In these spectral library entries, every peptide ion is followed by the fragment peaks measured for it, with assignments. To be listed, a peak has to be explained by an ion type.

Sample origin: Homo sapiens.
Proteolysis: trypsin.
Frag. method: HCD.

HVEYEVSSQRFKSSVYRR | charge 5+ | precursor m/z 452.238
> 110.072 8 <Imm-H>
> 136.076 15 <Imm-Y>
> 175.120 6 <y1>
> 209.141 6 <a2>
> 237.136 12 <b2>
> 348.168 16 <b3-18>
> 366.178 14 <b3>
> 384.213 3 <y6^2>
> 442.918 3 <y10^3>
> 443.252 3 <y10^3 13C>
> 471.930 15 <y11^3>
> 500.942 100 <y12^3>
> 521.795 2 <y8^2>
> 529.243 23 <b4>
> 533.965 44 <y13^3>
> 576.978 7 <y14^3>
> 630.291 2 <a5>
> 640.276 2 <b5-18>
> 655.360 5 <y10-17^2>
> 658.288 27 <b5>
> 698.876 2 <y11-17^2>
Confidence: 0.99